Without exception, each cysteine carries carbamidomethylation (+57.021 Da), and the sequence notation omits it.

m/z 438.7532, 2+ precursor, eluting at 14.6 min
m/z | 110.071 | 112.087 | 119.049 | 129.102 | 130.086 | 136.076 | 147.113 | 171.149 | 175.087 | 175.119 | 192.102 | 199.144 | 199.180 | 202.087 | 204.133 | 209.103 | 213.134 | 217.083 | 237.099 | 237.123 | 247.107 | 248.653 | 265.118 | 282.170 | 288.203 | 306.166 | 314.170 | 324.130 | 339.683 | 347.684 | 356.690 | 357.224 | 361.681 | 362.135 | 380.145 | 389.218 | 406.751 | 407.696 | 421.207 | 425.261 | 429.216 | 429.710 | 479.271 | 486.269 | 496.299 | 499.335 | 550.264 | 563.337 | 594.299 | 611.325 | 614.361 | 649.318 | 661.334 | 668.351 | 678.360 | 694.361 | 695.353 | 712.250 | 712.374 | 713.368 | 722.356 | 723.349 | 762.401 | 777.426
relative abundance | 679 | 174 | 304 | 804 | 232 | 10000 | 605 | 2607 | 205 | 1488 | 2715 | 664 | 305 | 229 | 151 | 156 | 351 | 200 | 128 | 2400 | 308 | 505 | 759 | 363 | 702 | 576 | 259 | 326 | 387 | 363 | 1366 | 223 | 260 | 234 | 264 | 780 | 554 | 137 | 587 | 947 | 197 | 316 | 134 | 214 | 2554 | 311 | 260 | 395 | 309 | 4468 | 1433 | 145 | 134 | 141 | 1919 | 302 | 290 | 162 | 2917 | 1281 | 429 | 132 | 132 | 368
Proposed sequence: VVDIM(ox)RK
Estimated confidence: 0.95
Formula: C37H69N11O11S | Calculated monoisotopic mass: 875.4899 Da | Precursor error: +2.2 ppm | Bonds covered: 4 of 6 | Protein: Clathrin heavy chain (AXG93_2402s1260, A0A176VTJ1) | Protein's organism: Marchantia polymorpha | Measured neutral mass: 875.492 Da
Assigned peaks: 712.374 [b6-H2O] | 171.149 [a2] | 678.360 [y5] | 614.361 [y5-CH4SO] | 356.690 [b6-H2O^2] | 713.368 [b6-NH3] | 129.102 [y1-H2O] | 389.218 [y6^2] | 199.144 [b2] | 147.113 [y1] | 406.751 [precursor-CH4SO^2] | 563.337 [y4] | 339.683 [y5^2] | 777.426 [y6] | 282.170 [y4^2] | 499.335 [y4-CH4SO] | 314.170 [b3] | 130.086 [y1-NH3] | 112.087 [Imm-R-NH3] | 661.334 [y5-NH3]
Looks chimeric with: YTDAHLR (2+, m/z 438.22): 175.119 [y1] | 265.118 [b2] | 288.203 [y2] | 380.145 [b3] | 425.261 [y3] | 496.299 [y4] | 611.325 [y5]

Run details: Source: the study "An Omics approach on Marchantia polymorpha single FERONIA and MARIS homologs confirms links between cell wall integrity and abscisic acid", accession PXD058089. organism=Marchantia polymorpha. Sample conditions: run type: fraction series; material: thallus with rhizoids; pooled conditions: Tak-1, Tak-2, Mpfer-1, Mpmri-1; extract: strong cation exchange fractionation; fraction: SCX fraction 8. Digestion: trypsin. Data were collected with HCD fragmentation on Q Exactive Plus.